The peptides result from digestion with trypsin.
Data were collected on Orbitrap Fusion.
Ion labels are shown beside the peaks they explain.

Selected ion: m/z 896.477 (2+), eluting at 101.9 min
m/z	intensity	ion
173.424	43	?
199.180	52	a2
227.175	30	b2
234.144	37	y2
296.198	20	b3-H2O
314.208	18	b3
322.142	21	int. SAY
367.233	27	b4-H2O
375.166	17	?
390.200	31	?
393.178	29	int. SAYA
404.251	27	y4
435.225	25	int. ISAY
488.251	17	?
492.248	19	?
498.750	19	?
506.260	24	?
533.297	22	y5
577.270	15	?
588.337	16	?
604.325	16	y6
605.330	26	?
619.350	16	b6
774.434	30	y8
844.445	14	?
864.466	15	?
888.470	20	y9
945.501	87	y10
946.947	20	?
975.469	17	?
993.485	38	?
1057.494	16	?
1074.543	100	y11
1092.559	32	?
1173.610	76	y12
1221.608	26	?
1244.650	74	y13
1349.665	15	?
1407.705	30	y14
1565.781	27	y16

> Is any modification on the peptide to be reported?
None.

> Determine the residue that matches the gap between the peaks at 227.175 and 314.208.
Observed difference: 87.033. Matching residue: serine (S). Residue mass: 87.032.

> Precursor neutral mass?
Take the m/z, subtract 1.00728, multiply what remains by 2, and you get 1790.939 Da.

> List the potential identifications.
* IISAYAVEGNGLAEAVSK, 99%

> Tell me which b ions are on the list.
b2, b3 and b6.

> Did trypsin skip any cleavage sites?
It has none.

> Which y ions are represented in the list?
y2, y4, y5, y6, y8, y9, y10, y11, y12, y13, y14 and y16.